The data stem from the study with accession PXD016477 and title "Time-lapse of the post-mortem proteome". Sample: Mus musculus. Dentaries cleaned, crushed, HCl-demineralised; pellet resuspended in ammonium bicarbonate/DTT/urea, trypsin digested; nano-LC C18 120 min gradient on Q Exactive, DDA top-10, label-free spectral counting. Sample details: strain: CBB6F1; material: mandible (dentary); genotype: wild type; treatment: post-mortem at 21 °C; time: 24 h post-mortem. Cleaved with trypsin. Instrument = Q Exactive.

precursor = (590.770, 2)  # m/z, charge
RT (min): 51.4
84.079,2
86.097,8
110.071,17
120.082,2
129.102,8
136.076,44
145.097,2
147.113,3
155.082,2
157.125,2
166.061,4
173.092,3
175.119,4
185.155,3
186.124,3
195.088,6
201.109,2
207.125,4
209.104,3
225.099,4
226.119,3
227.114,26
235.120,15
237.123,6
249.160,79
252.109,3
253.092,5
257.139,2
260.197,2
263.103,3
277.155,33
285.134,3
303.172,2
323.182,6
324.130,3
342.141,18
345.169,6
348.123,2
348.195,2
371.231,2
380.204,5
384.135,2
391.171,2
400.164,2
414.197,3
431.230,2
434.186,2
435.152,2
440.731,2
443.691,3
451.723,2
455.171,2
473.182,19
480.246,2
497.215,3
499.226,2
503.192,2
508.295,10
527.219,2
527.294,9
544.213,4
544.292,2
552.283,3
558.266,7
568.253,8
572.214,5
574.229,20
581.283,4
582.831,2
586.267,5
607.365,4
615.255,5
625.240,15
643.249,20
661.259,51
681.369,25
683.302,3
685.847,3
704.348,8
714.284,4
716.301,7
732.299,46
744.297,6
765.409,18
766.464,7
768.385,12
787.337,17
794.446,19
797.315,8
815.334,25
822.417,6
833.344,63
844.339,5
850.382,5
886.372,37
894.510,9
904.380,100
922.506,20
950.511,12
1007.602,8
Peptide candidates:
- YLATASTMDHA (very strong)
Monoisotopic mass: 1179.5230 Da; Matched intensity: 61%; Cleavages seen: 8 of 10; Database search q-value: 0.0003; Taxon: Mus musculus; Precursor neutral mass: 1179.525 Da; Specificity: one end was not made by the enzyme; Order not shown by the fragments: Y1-L2, H10-A11
Peak annotations: imm. L/I (86.10), imm. H (110.07), imm. Y (136.08), int AT-CO (145.10), int AT-H2O (155.08), int AT (173.09), y2-H2O (209.10), int DH-CO (225.10), y2 (227.11), a2 (249.16), int DH (253.09), b2 (277.16), y3-H2O (324.13), y3 (342.14), int TMD (348.12), b3 (348.20), int MDH (384.14), b4-H2O (431.23), int STMD (435.15), y9-H2O^2 (443.69), y4-H2O (455.17), y4 (473.18), y5 (574.23), y6-H2O (643.25), y6 (661.26), y7-H2O (714.28), y7 (732.30), y8-H2O (815.33), y8 (833.34), y9-H2O (886.37), y9 (904.38)